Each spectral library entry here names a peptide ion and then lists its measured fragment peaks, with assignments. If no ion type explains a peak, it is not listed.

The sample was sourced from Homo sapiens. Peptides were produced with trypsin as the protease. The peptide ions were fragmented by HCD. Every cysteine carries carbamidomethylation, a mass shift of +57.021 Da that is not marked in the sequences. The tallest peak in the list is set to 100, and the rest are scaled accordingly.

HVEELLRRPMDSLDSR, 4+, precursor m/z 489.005
110.072 17 immonium H
158.093 1 y1-NH3
175.120 1 y1
201.124 1 int. SL
209.140 11 a2
237.135 8 b2
245.127 1 y2-NH3
262.152 75 y2
377.180 2 y3
459.575 20 b11+++
459.911 21 b11+++ M+1
484.502 2 precursor-H2O++++
484.755 2 precursor-NH3++++
485.265 9 int. EELL
486.936 7 y12+++
495.222 4 b4
529.949 2 y13+++
564.624 100 b14+++
572.961 13 y14+++
573.294 16 y14+++ M+1
577.294 8 y5
605.987 18 y15+++
606.319 25 y15+++ M+1
651.673 2 precursor+++
664.841 2 y11-NH3++
723.869 2 b12-NH3++
732.378 2 b12++
Est. probability: 99%

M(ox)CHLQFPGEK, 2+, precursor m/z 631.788
101.071 20 immonium Q
102.055 13 immonium E
110.071 93 immonium H
120.081 18 immonium F
129.102 92 y1-H2O
130.086 36 y1-NH3
147.113 64 y1
155.081 6 int. PG
251.150 8 int. HL
258.144 17 y2-H2O
284.125 29 int. PGE
308.073 7 b2
315.167 7 y3-H2O
333.176 20 y3
381.134 15 b3-CH4SO
412.217 15 y4-H2O
430.229 100 y4
445.132 29 b3
478.257 66 y8++
494.219 7 b4-CH4SO
526.277 9 int. HLQF
577.303 36 y5
599.784 21 precursor-CH4SO++
622.274 9 b5-CH4SO
686.274 34 b5
688.325 7 y6-NH3
705.357 24 y6
805.348 6 a6
818.436 35 y7
833.340 37 b6
955.497 30 y8
Est. probability: 99%